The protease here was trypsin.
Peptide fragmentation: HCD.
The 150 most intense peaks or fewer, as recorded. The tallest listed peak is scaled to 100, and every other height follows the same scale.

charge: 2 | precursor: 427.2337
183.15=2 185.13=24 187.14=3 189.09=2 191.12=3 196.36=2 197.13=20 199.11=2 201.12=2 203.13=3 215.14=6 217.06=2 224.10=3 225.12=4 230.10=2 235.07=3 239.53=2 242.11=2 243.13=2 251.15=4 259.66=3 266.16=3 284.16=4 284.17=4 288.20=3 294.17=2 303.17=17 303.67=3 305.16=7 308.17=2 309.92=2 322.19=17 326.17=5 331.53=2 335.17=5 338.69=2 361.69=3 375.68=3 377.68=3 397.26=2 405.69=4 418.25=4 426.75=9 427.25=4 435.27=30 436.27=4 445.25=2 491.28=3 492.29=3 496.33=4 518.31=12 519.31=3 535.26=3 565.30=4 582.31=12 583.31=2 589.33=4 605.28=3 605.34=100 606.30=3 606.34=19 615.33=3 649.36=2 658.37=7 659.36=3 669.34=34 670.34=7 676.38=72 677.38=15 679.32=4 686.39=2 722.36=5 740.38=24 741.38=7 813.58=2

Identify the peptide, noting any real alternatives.
LASM[+15.9949]LFR 0.99

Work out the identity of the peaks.
b(2)+ at 185.13, y(5)-CH4SO++ at 303.17, y(5)-CH4SO++ isotope at 303.67, y(2)-NH3+ at 305.16, y(2)+ at 322.19, y(5)-H2O++ at 326.17, y(5)++ at 335.17, y(6)-H2O++ at 361.69, y(3)-NH3+ at 418.25, y(3)+ at 435.27, y(3)+ isotope at 436.27, y(4)-CH4SO+ at 518.31, y(4)-CH4SO+ isotope at 519.31, y(4)+ at 582.31, y(4)+ isotope at 583.31, y(5)-CH4SO+ at 605.34, y(5)-CH4SO+ isotope at 606.34, y(5)+ at 669.34, y(5)+ isotope at 670.34, y(6)-CH4SO+ at 676.38, y(6)-CH4SO+ isotope at 677.38, y(6)-H2O+ at 722.36, y(6)+ at 740.38, y(6)+ isotope at 741.38

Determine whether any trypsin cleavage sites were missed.
It has none.

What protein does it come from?
Glycosyl hydrolase, family 65 (CT0838, Q8KE52), residues 525 to 531.

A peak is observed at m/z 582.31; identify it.
Peak at m/z 582.31, assigned y(4)+: the last 4 residues (MLFR), charge 1+.